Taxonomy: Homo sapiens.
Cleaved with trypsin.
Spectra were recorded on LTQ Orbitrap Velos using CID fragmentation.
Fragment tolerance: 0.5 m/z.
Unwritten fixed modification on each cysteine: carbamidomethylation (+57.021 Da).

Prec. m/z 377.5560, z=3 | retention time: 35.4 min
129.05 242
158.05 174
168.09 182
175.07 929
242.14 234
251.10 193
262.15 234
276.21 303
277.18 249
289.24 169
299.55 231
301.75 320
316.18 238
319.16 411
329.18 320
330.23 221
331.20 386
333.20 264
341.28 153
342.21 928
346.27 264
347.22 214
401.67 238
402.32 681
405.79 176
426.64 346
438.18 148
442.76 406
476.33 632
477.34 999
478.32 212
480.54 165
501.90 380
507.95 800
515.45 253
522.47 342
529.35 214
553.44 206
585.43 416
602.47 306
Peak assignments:
y3+ 331.20
y4+ 402.32
y5+ 515.45
y6+ 602.47
y6++ 301.75
b5+ 529.35
y2-H2O+ 242.14
Assignment: ERSGVSLAALK - 0.75 or KLSSIGIQER - 0.20
More than one peptide fits the precursor and some of the fragments.
Measured neutral mass: 1129.646 Da